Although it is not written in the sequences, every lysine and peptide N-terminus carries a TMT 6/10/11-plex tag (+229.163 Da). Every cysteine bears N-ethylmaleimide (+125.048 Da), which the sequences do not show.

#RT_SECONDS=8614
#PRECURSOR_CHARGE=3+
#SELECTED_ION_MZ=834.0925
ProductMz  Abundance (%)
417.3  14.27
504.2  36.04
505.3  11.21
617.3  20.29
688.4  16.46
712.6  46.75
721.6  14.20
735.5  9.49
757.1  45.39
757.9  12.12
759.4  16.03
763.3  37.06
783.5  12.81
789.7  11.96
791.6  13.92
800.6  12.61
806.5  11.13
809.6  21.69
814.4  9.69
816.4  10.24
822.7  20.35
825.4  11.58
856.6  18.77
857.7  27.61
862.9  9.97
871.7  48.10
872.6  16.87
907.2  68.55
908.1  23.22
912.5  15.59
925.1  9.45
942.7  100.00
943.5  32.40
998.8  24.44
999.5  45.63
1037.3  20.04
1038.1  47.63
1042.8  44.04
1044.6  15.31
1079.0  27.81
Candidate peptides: {"N(deam)FESLSEAFSVASAAAALSQNR": 0.80}
Precursor neutral mass: 2499.256 Da
Annotation:
942.7  b17²⁺
907.2  b16²⁺
871.7  b15²⁺
712.6  b11-H2O²⁺
999.5  b18²⁺
757.1  b12²⁺
1042.8  b19²⁺
504.2  y4
1079.0  y21²⁺
617.3  y5
1037.3  b7
688.4  y6
759.4  y7
417.3  y3
721.6  b11²⁺
800.6  b13²⁺
505.3  y4 13C

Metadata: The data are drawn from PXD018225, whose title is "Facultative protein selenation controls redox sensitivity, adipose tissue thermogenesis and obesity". Sample species: Mus musculus. The digestion used trypsin. Precursors were fragmented using CID; instrument: LTQ Orbitrap Velos. MS2 resolution: low (0.5 m/z tolerance).